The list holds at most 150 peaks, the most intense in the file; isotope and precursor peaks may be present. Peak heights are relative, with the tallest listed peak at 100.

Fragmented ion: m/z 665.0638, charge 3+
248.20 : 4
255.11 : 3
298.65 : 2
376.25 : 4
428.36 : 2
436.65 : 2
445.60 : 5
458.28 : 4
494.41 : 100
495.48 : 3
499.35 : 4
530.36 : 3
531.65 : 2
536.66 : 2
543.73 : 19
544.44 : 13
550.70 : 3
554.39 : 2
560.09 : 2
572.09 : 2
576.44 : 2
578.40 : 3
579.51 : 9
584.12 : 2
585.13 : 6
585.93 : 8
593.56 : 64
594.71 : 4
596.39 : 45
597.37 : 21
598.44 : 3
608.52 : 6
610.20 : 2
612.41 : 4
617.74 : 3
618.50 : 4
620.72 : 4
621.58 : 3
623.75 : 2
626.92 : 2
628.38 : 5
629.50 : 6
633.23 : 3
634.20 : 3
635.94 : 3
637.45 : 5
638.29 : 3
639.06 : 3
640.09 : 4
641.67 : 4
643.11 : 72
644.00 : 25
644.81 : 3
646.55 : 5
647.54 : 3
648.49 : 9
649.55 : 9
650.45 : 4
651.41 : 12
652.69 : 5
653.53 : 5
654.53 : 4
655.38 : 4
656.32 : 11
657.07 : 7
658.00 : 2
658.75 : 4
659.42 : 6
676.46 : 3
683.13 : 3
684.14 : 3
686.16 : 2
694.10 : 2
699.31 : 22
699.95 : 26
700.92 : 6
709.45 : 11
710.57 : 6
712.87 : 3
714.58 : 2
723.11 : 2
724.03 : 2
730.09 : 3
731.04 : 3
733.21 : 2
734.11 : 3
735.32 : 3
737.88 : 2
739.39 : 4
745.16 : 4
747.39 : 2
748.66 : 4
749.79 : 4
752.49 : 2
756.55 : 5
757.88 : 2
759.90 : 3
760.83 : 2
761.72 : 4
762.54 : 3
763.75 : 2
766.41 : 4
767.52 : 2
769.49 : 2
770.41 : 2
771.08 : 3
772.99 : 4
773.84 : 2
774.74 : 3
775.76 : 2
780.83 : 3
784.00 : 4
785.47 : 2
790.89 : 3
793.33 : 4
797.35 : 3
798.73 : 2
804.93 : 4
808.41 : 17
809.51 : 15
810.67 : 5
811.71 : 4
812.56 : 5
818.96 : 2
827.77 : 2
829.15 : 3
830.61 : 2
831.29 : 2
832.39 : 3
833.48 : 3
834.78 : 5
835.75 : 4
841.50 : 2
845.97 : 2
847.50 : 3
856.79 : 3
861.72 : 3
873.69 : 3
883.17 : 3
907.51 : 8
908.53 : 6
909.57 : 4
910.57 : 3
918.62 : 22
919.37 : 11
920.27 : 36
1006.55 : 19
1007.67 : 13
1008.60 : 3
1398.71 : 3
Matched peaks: b4++ (494.41), b5++ (543.73), b6++ (593.56), y6 (596.39), y6 isotope (597.37), b7++ (643.11), b8++ (699.31), y7 (709.45), y7 isotope (710.57), y8 (808.41), y9 (907.51), y10 (1006.55), y10 isotope (1007.67)
Candidate peptides:
1) [+229.1629]-K[+229.1629]GC[+125.0477]DVVVIPAGVPR [99%]
Precursor error: +5.0 ppm; Matched intensity: 41%; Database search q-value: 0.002; Observed mass: 1992.170 Da; Peptide ends: one end was not made by the enzyme

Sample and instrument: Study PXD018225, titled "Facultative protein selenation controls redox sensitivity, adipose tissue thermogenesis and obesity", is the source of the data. The sample under study is from Mus musculus. Proteolytic enzyme: trypsin. Which instrument and fragmentation? LTQ Orbitrap Velos and CID. Fragment tolerance: 0.5 m/z.